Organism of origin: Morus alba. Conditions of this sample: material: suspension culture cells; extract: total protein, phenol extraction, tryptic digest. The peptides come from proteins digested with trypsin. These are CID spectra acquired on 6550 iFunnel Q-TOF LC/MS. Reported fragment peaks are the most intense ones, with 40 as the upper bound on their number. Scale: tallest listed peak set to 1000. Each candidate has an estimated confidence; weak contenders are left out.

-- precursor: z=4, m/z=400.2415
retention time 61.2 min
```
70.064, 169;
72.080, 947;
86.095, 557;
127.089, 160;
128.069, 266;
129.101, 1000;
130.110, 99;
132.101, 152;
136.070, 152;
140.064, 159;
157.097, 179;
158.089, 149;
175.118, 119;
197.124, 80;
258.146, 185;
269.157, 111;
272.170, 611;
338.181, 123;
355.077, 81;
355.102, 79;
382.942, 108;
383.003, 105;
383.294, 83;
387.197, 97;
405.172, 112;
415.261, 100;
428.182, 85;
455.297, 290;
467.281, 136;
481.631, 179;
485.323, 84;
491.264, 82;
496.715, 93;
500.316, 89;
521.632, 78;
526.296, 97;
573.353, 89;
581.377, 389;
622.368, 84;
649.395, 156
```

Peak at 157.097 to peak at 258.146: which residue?
The distance between the peaks is 101.049, which fits the residue mass of threonine (T), 101.048.

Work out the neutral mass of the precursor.
Subtract 1.00728 from the m/z and multiply the result by 4: 1596.937 Da.

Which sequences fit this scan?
{"GVTPK[Carbamyl]YSLKPLVPR": "85%"}

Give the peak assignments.
| m/z | ion |
|---|---|
| 175.118 | y1 |
| 272.170 | y2 |
| 581.377 | y5 |
| 455.297 | y8²⁺ |
| 622.368 | y10²⁺ |
| 415.261 | y10³⁺ |
| 157.097 | b2 |
| 258.146 | b3 |
| 526.296 | b5 |
| 129.101 | a2 |
| 70.064 | P immonium |
| 72.080 | V immonium |
| 86.095 | L/I immonium |